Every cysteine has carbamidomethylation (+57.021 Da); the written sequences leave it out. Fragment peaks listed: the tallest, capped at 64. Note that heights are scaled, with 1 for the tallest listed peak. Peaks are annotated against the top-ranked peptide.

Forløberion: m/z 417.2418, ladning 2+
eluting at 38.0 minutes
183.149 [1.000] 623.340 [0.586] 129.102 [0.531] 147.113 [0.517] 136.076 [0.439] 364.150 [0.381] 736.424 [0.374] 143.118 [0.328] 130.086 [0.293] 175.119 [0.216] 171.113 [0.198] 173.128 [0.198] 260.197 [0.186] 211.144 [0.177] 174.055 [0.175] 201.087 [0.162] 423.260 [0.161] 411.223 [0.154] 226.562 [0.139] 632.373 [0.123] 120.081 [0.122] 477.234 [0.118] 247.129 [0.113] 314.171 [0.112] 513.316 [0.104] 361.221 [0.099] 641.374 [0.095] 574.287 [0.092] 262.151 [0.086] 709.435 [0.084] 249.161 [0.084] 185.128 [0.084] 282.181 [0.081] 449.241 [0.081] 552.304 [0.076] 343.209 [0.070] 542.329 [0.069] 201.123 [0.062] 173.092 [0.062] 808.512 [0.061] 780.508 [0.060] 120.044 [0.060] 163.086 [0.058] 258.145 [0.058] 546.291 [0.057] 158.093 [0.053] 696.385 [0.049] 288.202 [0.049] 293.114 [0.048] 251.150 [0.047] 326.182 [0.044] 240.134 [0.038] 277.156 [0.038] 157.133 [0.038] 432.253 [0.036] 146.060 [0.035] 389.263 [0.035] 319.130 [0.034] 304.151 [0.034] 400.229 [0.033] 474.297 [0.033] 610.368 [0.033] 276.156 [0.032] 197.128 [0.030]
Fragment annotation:
m/z 129.102: y1-H2O
m/z 130.086: y1-NH3
m/z 136.076: immonium Y
m/z 147.113: y1
m/z 157.133: int IA-CO
m/z 173.092: int AE-CO
m/z 183.149: a2
m/z 185.128: int IA
m/z 201.087: int AE
m/z 211.144: b2
m/z 249.161: int YI-CO
m/z 260.197: y2
m/z 277.156: int YI
m/z 282.181: b3
m/z 293.114: int EY
m/z 314.171: int IAE
m/z 364.150: int AEY
m/z 411.223: b4
m/z 423.260: y3
m/z 477.234: int IAEY
m/z 546.291: a5
m/z 552.304: y4
m/z 574.287: b5
m/z 623.340: y5
m/z 736.424: y6
Likeliest peptide: PIAEYIK
Conf.: 99%
Modifications: none
Formula: C40H64N8O11
Source protein: 2-oxoacid:ferredoxin oxidoreductase, beta subunit (Ferpe_1200, H9UCP5)
Residues: 273-279
Measured neutral mass: 832.469 Da
Order not shown by the fragments: none

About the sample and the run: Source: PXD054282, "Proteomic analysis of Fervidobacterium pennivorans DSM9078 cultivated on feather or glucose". The sample material stems from Fervidobacterium pennivorans DSM 9078. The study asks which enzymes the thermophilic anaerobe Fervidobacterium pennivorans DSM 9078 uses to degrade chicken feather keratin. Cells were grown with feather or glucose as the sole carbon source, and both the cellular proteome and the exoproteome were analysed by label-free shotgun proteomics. The sample: strain: DSM 9078; genome: CP003260. Cleaved with trypsin. Spectra were acquired on Orbitrap Exploris 480.